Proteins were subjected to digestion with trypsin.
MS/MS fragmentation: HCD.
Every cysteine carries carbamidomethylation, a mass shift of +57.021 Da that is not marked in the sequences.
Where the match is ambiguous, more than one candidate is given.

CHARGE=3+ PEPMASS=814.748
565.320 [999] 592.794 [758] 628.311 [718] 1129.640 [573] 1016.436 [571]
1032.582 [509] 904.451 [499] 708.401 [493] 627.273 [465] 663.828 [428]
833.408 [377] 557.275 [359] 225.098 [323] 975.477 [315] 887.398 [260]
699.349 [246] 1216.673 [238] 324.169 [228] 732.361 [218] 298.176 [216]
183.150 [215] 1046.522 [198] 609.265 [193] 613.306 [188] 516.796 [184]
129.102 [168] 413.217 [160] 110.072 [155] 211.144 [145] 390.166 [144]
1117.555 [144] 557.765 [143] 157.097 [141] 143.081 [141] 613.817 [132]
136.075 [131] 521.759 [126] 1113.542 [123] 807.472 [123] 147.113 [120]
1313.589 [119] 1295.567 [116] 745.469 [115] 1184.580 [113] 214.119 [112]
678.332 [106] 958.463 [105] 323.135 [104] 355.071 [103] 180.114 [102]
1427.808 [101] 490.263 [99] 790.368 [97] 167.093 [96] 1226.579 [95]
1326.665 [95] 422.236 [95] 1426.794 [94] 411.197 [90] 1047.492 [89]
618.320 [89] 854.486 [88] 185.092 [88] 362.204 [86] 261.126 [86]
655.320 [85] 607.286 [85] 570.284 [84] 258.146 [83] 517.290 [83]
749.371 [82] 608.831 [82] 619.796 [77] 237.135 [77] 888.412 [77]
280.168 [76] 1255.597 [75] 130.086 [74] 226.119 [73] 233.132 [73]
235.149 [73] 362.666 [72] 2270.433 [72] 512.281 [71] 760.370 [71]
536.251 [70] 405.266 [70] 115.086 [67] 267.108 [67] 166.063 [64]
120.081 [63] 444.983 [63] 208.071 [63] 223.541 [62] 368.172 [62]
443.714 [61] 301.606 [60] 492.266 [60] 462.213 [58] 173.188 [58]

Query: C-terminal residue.
K = lysine.

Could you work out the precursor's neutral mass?
It is 2441.222 Da, since (m/z − 1.00728) × 3 gives that value.

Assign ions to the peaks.
* 147.113 = y1+
* 413.217 = y3+
* 512.281 = y4+
* 708.401 = y6+
* 807.472 = y7+
* 1032.582 = y9+
* 516.796 = y9++
* 1129.640 = y10+
* 565.320 = y10++
* 1216.673 = y11+
* 608.831 = y11++
* 1426.794 = y13+
* 225.098 = b2+
* 324.169 = b3+
* 411.197 = b4+
* 627.273 = b6+
* 362.666 = b7++
* 887.398 = b8+
* 1016.436 = b9+
* 1226.579 = b11+
* 1313.589 = b12+
* 129.102 = y1-H2O+
* 130.086 = y1-NH3+
* 258.146 = y2-H2O+
* 609.265 = b6-H2O+
* 1295.567 = b12-H2O+
* 280.168 = PIS-H2O internal
* 298.176 = PIS internal
* 390.166 = EPY internal
* 422.236 = PPQV internal
* 110.072 = imm. H
* 136.075 = imm. Y
* 1427.808 = y13+ 13C

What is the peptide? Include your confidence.
SHVSSEPYEPISPPQVPVVHEK
Confidence in the match: 99%

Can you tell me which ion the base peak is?
The signal at m/z 565.320 corresponds to y10++, namely the last 10 residues (PPQVPVVHEK), charge 2+.

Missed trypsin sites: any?
No.